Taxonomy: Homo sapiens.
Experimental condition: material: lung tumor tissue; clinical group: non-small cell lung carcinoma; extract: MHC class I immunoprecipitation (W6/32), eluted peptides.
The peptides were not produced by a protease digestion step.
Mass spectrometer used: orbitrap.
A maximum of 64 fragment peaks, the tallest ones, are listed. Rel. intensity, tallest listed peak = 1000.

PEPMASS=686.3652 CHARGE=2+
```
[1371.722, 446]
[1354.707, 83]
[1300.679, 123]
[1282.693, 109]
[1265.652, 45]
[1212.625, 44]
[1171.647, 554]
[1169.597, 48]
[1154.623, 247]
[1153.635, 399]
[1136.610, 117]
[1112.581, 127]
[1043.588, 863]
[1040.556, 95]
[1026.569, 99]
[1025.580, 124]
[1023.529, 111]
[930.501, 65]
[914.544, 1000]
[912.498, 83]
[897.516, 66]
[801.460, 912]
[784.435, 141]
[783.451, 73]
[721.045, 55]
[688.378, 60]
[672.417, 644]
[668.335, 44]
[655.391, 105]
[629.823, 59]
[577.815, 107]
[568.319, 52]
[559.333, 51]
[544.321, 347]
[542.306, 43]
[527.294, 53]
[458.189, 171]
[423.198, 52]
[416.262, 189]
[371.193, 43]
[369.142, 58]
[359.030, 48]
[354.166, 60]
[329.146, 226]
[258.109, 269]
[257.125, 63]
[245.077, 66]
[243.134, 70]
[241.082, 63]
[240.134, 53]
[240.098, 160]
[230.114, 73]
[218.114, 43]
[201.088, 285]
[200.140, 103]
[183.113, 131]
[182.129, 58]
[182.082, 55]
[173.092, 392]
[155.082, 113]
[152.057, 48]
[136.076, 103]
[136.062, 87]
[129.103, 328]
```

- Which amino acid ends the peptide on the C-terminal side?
  Leucine or isoleucine [L/I].

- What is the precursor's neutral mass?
  1370.716 Da, from (m/z − 1.00728) × 2.

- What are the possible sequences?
  AEQELEKQRQL
Probability: 0.99

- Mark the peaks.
  416.262 (y3); 544.321 (y4); 672.417 (y5); 801.460 (y6); 914.544 (y7); 1043.588 (y8); 1171.647 (y9); 1300.679 (y10); 201.088 (b2); 329.146 (b3); 458.189 (b4); 1112.581 (b9); 243.134 (y2-NH3); 527.294 (y4-NH3); 655.391 (y5-NH3); 783.451 (y6-H2O); 784.435 (y6-NH3); 897.516 (y7-NH3); 1025.580 (y8-H2O); 1026.569 (y8-NH3); 1153.635 (y9-H2O); 1154.623 (y9-NH3); 577.815 (y9-NH3^2); 173.092 (a2); 1371.722 (prec); 230.114 (internal EQ-CO); 240.098 (internal EQ-H2O); 258.109 (internal EQ); 371.193 (internal QEL); 542.306 (internal EKQR)

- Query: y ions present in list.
  y3, y4, y5, y6, y7, y8, y9 and y10.

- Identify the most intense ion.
  The peak at m/z 914.544 belongs to y7, i.e. the last 7 residues (LEKQRQL), charge 1+.

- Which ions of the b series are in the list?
  b2, b3, b4 and b9.